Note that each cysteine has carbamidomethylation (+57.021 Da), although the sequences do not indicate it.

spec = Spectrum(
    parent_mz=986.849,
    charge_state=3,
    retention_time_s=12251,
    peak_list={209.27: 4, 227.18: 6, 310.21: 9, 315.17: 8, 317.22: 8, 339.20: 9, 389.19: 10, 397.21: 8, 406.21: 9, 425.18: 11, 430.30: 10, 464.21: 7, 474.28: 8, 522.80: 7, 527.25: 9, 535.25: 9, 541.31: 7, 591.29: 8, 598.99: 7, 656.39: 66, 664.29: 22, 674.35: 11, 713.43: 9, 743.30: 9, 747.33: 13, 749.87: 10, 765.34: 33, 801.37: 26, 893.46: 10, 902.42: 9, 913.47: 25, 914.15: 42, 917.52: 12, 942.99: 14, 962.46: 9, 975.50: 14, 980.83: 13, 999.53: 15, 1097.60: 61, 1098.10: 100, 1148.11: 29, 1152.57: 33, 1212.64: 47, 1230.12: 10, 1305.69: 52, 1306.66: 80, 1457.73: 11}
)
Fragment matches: 317.22 = y_3 | 430.30 = y_4 | 656.39 = y_6 | 1457.73 = y_13 | 893.46 = y_17++ | 942.99 = y_18++ | 999.53 = y_19++ | 1097.60 = y_21++ | 1148.11 = y_22++ | 1212.64 = y_23++ | 1305.69 = y_25++ | 913.47 = y_26+++ | 406.21 = b_4 | 535.25 = b_5 | 664.29 = b_6 | 765.34 = b_7 | 747.33 = b_7-H2O | 980.83 = prec-H2O+++ | 310.21 = int(PVI) | 315.17 = int(KGE) | 397.21 = int(PELG) | 1098.10 = y_21++ M+1
Candidate: GYKGEETPVIVGSALCALEGRDPELGLK 0.90
Mods: only the fixed ones; Formula: C129H212N34O43S; Calculated mass: 2957.5168 Da; Explained intensity: 61%; Taxon: Homo sapiens; Observed mass: 2957.525 Da

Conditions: Sample: Homo sapiens. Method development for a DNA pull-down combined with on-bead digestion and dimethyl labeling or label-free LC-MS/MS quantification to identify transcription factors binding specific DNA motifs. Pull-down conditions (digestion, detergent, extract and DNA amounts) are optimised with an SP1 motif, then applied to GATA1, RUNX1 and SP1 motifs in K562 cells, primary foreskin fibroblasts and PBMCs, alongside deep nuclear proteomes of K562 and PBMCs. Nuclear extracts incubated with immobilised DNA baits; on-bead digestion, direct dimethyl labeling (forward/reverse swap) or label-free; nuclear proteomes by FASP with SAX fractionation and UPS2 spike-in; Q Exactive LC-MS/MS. Recorded for this sample: strain: K562; treatment: none (nuclear proteome); extract: nuclear extract, FASP digest; method: label-free, UPS2 spike-in. Fragmentation was done with HCD.